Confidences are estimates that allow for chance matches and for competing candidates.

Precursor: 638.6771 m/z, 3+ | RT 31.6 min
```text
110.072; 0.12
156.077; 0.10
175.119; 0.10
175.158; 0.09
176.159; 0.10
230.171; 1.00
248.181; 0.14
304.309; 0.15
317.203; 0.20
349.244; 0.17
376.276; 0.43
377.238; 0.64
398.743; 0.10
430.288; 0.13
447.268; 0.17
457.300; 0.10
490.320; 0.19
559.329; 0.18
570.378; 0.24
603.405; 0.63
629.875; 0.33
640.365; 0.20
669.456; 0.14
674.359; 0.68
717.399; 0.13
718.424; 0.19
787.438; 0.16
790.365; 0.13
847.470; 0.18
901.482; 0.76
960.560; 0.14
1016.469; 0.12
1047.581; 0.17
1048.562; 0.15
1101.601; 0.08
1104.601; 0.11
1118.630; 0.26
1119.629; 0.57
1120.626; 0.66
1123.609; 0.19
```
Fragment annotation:
y1+ +R	175.12
y7+	790.37
y9+ +PE	1016.47
b2+ +[TMT6plex]-NI	457.30
b3+ +L	570.38
b4+ +V	669.46
intact tag	230.17
Likeliest peptide: [TMT6plex]-NILVQTPESESPQSR, probability 0.90
Calculated monoisotopic mass: 1913.0057 Da; Mass error: +2.0 ppm; Bonds covered: 6 of 14; From protein: E3 ubiquitin-protein ligase TRIM9 (Trim9, Q91ZY8); Protein positions: 36-50; Taxon: Rattus norvegicus; Neutral mass: 1913.009 Da; Residues the ladder does not order: N1-I2, Q5-T6, P7-E8, S9-S14

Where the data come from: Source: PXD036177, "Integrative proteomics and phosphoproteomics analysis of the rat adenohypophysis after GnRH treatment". Organism: Rattus norvegicus. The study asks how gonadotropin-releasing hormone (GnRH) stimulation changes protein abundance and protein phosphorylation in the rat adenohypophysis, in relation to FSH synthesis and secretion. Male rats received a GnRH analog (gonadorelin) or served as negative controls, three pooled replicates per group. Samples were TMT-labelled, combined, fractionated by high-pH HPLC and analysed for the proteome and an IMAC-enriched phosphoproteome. Experimental condition: material: adenohypophysis; multiplexed conditions: negative control and GnRH (gonadorelin) treated. The peptides result from digestion with trypsin. How were the spectra acquired? On Q Exactive HF, using HCD.